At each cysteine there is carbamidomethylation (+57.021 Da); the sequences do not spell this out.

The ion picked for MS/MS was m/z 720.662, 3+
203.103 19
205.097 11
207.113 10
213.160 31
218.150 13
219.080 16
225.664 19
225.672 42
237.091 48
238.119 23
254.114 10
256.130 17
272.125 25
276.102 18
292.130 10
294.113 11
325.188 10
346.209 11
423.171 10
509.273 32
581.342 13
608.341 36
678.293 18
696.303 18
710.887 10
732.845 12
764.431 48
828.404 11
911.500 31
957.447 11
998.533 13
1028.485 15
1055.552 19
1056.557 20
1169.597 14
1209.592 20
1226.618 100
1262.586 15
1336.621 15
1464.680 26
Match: TTSFAESCKPVQQPSAFGSM 0.90
Explained intensity: 35%
Bonds covered: 5 of 19
Source protein: Glycogen synthase kinase-3 beta (GSK3B, P49841)
Measured neutral mass: 2158.964 Da
Peptide ends: one end was not made by the enzyme
Peak labels: 203.103 b2 | 219.080 y2-H2O | 237.091 y2 | 238.119 int PSA-H2O | 256.130 int PSA | 272.125 b3-H2O | 276.102 y3-H2O | 292.130 int FGS | 294.113 y3 | 325.188 int PVQ | 423.171 y4-H2O | 678.293 y7-H2O | 696.303 y7 | 732.845 b13++ | 1336.621 b12 | 1464.680 b13

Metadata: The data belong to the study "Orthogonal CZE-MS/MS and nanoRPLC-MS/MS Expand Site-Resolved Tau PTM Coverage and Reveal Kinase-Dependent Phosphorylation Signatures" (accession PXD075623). The sample under study is from Homo sapiens. FASP digestion: DTT reduction, iodoacetamide alkylation, overnight trypsin; CZE-MS/MS or nanoRPLC (C18, 70 min gradient) coupled to Orbitrap Exploris 480, DDA; search with variable phosphorylation, ptmRS localization. Conditions of this sample: material: recombinant tau protein, isoform 0N3R; treatment: GSK3β kinase. The protein sample was treated with trypsin for digestion. Run on Orbitrap Exploris 480, fragmented with HCD.